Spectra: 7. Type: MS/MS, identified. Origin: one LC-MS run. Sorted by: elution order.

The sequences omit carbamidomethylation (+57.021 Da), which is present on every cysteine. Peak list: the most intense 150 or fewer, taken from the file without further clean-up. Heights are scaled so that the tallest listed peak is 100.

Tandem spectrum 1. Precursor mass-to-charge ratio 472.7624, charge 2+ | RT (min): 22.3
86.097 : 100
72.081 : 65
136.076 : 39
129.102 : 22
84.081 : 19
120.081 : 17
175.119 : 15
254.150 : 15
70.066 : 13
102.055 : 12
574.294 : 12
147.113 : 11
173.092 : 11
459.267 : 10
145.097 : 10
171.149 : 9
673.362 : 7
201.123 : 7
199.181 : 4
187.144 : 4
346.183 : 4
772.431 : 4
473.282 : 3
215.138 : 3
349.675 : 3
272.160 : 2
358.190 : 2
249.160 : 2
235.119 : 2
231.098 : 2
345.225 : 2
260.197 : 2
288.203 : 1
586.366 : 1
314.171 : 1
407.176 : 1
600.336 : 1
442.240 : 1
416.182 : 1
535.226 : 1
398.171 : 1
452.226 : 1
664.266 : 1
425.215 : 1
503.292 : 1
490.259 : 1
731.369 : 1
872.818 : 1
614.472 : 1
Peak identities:
- 175.119: y1+ +R
- 346.183: y3+ +GN
- 459.267: y4+ +L
- 574.294: y5+ +D
- 673.362: y6+ +V
- 772.431: y7+ +V
- 173.092: b2+ +AT
- 272.160: b3+ +V
- 442.240: y4-NH3+
- 254.150: b3-H2O+
- 145.097: a2+
- 201.123: TV internal
- 314.171: VVD internal
- 72.081: immonium V
- 86.097: immonium L/I
Potential peptides:
1. ATVVDLGNR [90%]

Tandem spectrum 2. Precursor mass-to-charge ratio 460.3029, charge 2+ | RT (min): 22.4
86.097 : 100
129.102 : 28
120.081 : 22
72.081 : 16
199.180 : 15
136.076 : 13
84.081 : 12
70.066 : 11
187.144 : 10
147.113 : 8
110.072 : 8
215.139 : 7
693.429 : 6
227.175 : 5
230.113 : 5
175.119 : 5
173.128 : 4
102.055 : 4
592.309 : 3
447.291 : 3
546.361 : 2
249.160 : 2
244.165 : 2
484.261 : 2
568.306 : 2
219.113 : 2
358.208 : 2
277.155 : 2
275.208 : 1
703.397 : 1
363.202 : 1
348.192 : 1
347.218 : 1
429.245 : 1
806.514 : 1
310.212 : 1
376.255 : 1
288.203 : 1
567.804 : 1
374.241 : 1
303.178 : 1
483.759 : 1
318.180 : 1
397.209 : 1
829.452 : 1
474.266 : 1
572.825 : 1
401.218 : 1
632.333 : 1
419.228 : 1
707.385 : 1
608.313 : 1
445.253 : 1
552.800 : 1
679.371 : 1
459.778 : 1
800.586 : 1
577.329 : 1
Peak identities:
- 147.113: y1+ +K
- 275.208: y2+ +K
- 376.255: y3+ +T
- 447.291: y4+ +A
- 546.361: y5+ +V
- 693.429: y6+ +F
- 347.218: y6++
- 806.514: y7+ +L
- 227.175: b2+ +IL
- 374.241: b3+ +F
- 129.102: y1-H2O+
- 199.180: a2+
- 318.180: FVA internal
- 419.228: FVAT internal
- 72.081: immonium V
- 84.081: immonium K-NH3
- 86.097: immonium L/I
- 120.081: immonium F
Potential peptides:
1. ILFVATKK [98%]

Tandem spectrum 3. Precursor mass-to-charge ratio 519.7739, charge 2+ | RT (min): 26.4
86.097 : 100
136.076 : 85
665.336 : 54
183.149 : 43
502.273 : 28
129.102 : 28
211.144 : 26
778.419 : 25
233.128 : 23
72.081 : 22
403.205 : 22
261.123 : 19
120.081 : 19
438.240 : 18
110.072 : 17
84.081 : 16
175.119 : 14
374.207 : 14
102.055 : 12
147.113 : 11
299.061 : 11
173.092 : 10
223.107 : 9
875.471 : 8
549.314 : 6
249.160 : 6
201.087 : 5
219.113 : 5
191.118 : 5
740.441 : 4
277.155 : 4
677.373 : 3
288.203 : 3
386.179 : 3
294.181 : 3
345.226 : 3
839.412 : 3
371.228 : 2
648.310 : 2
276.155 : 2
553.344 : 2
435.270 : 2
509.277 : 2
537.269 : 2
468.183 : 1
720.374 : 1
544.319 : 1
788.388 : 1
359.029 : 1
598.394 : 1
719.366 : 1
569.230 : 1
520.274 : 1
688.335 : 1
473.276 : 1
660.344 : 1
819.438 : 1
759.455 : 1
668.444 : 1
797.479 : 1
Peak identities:
- 175.119: y1+ +R
- 403.205: y4+ +GGN
- 502.273: y5+ +V
- 665.336: y6+ +Y
- 778.419: y7+ +I
- 875.471: y8+ +P
- 438.240: y8++
- 261.123: b2+ +YP
- 374.207: b3+ +I
- 537.269: b4+ +Y
- 386.179: y4-NH3+
- 648.310: y6-NH3+
- 233.128: a2+
- 509.277: a4+
- 183.149: PI-CO internal
- 211.144: PI internal
- 249.160: IY-CO internal
- 277.155: IY internal
- 473.276: PIYV internal
- 72.081: immonium V
- 86.097: immonium L/I
- 136.076: immonium Y
Potential peptides:
1. YPIYVGGNR [90%]

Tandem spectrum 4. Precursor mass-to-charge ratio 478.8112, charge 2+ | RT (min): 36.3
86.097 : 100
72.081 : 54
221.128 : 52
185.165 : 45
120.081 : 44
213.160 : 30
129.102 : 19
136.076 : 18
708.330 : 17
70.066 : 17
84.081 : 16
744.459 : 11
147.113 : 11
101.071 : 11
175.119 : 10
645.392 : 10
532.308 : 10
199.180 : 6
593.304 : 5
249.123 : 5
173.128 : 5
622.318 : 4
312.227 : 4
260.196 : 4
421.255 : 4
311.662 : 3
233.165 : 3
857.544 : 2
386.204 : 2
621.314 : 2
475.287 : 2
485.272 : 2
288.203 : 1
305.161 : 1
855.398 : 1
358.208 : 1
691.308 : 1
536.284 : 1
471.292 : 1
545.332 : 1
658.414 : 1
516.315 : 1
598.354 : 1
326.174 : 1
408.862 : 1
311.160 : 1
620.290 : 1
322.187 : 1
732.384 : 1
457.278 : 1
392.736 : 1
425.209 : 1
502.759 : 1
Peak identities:
- 147.113: y1+ +K
- 260.196: y2+ +L
- 475.287: y5+ +SGA
- 532.308: y6+ +G
- 645.392: y7+ +L
- 744.459: y8+ +V
- 857.544: y9+ +L
- 213.160: b2+ +VL
- 312.227: b3+ +V
- 129.102: y1-H2O+
- 457.278: y5-H2O+
- 185.165: a2+
- 72.081: immonium V
- 84.081: immonium K-NH3
- 86.097: immonium L/I
Potential peptides:
1. VLVLGSGALK [95%]

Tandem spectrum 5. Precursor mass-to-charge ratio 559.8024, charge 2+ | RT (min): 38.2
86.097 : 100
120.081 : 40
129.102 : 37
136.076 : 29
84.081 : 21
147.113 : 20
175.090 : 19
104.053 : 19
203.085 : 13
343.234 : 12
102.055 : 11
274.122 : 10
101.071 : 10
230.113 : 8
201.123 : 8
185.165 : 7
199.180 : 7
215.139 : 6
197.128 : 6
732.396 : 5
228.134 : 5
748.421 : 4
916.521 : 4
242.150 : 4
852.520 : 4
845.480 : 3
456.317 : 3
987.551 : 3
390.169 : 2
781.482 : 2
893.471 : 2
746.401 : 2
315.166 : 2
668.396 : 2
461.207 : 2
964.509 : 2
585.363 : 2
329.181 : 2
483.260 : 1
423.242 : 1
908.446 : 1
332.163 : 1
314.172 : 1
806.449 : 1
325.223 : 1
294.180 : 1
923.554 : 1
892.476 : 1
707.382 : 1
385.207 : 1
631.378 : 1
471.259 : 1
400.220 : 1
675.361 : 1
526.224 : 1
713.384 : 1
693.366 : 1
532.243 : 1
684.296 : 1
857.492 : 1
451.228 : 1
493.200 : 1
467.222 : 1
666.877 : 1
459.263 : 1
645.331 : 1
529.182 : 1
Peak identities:
- 147.113: y1+ +K
- 343.234: y3+ +PV
- 456.317: y4+ +L
- 585.363: y5+ +E
- 732.396: y6+ +M[+15.9949]
- 845.480: y7+ +L
- 423.242: y7++
- 916.521: y8+ +A
- 987.551: y9+ +A
- 203.085: b2+ +MA
- 274.122: b3+ +A
- 129.102: y1-H2O+
- 325.223: y3-H2O+
- 668.396: y6-CH4SO+
- 781.482: y7-CH4SO+
- 852.520: y8-CH4SO+
- 923.554: y9-CH4SO+
- 175.090: a2+
- 197.128: PV internal
- 332.163: ALM[+15.9949] internal
- 390.169: LM[+15.9949]E internal
- 461.207: ALM[+15.9949]E internal
- 84.081: immonium K-NH3
- 86.097: immonium L/I
- 102.055: immonium E
- 104.053: immonium M
Potential peptides:
1. MAALM[+15.9949]ELPVK [99%]

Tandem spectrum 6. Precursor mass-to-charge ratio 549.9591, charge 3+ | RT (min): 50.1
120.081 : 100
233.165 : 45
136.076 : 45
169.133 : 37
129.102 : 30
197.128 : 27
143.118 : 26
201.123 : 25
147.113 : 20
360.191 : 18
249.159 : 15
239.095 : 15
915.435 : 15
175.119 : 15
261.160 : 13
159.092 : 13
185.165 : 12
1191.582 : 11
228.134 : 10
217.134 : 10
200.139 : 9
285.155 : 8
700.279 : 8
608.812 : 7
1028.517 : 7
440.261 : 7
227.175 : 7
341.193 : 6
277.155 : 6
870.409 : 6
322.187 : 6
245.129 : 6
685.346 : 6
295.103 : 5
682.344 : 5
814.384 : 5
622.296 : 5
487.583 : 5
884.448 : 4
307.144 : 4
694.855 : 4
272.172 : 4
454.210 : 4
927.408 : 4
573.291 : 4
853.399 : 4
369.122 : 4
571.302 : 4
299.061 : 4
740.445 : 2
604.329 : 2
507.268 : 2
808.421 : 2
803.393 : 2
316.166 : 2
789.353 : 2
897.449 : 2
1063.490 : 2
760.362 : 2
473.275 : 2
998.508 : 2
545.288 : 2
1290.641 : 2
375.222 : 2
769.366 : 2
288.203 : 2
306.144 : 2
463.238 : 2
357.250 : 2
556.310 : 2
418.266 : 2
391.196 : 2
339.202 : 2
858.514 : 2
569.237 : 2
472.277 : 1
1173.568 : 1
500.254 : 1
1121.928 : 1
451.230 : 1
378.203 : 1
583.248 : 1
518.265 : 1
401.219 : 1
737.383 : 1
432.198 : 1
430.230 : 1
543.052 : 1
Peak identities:
- 147.113: y1+ +K
- 341.193: y3+ +GH
- 440.261: y4+ +V
- 571.302: y5+ +M
- 685.346: y6+ +N
- 814.384: y7+ +E
- 915.435: y8+ +T
- 1028.517: y9+ +I
- 1191.582: y10+ +Y
- 1290.641: y11+ +V
- 463.238: y12+++ +P
- 261.160: b2+ +FI
- 129.102: y1-H2O+
- 1173.568: y10-H2O+
- 233.165: a2+
- 360.191: PVY internal
- 378.203: YIT internal
- 473.275: IPVY internal
- 120.081: immonium F
- 136.076: immonium Y
Potential peptides:
1. FIPVYITENMVGHK [99%]

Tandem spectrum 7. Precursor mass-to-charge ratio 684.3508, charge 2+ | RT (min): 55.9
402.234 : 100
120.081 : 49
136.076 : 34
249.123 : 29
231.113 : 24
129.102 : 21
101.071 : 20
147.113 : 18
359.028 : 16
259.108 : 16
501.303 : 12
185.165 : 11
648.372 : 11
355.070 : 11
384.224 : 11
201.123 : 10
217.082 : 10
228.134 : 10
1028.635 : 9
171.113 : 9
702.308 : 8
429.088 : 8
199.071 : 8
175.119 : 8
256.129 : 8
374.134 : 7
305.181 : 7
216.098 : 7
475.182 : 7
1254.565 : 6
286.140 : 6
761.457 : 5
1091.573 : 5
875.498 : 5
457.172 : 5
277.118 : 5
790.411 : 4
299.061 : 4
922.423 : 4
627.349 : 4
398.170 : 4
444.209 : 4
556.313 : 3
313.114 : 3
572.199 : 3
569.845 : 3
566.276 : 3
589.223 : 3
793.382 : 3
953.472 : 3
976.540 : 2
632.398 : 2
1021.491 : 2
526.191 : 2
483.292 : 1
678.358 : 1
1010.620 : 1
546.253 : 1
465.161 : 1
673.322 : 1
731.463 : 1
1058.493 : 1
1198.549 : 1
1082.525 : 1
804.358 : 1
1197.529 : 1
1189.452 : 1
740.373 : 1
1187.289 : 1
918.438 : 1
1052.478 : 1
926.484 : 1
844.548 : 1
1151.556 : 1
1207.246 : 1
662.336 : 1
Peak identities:
- 147.113: y1+ +K
- 305.181: y3+ +GT
- 402.234: y4+ +P
- 501.303: y5+ +V
- 648.372: y6+ +F
- 761.457: y7+ +L
- 875.498: y8+ +N
- 976.540: y9+ +T
- 1091.573: y10+ +D
- 277.118: b2+ +EF
- 129.102: y1-H2O+
- 384.224: y4-H2O+
- 483.292: y5-H2O+
- 259.108: b2-H2O+
- 374.134: b3-H2O+
- 475.182: b4-H2O+
- 589.223: b5-H2O+
- 702.308: b6-H2O+
- 249.123: a2+
- 199.071: DT-H2O internal
- 216.098: TN internal
- 217.082: DT internal
- 228.134: NL internal
- 256.129: PGT internal
- 444.209: DTNL internal
- 120.081: immonium F
Potential peptides:
1. EFDTNLFVPGTK [90%]
Looks chimeric with: AFQVEDLENFR (2+), giving y1+ 175.119, y5+ 678.358, y6+ 793.382, y7+ 922.423, y8+ 1021.491

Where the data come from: The peptides come from proteins digested with trypsin. Note that the instrument was Q Exactive HF.